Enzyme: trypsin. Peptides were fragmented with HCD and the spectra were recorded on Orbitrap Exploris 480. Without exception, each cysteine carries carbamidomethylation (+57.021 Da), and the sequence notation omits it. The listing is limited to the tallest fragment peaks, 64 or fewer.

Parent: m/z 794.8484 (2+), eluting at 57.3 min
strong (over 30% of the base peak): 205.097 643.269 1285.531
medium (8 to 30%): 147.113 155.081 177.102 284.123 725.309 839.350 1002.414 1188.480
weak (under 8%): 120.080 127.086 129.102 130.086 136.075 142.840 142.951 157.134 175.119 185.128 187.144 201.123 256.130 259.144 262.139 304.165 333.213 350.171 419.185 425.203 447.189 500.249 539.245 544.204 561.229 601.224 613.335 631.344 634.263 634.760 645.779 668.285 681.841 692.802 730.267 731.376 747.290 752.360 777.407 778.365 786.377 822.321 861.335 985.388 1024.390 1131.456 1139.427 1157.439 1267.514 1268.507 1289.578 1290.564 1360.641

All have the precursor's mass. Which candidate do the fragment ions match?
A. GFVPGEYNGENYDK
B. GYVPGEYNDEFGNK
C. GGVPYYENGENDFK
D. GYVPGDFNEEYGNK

Answer: A
Per candidate, the matched b and y ions number 15 for A, 1 for B, 1 for C and 1 for D.

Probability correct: 0.99
Marked peaks:
m/z 147.11: y1 +K
m/z 262.14: y2 +D
m/z 425.20: y3 +Y
m/z 539.25: y4 +N
m/z 668.29: y5 +E
m/z 725.31: y6 +G
m/z 839.35: y7 +N
m/z 1002.41: y8 +Y
m/z 1131.46: y9 +E
m/z 1188.48: y10 +G
m/z 1285.53: y11 +P
m/z 643.27: y11++
m/z 692.80: y12++ +V
m/z 205.10: b2 +GF
m/z 304.17: b3 +V
m/z 129.10: y1-H2O
m/z 130.09: y1-NH3
m/z 822.32: y7-NH3
m/z 985.39: y8-NH3
m/z 1267.51: y11-H2O
m/z 1268.51: y11-NH3
m/z 634.26: y11-H2O++
m/z 634.76: y11-NH3++
m/z 177.10: a2
m/z 127.09: int(PG-CO)
m/z 155.08: int(PG)
m/z 284.12: int(PGE)
m/z 447.19: int(PGEY)
m/z 561.23: int(PGEYN)
m/z 120.08: F immonium
m/z 136.08: Y immonium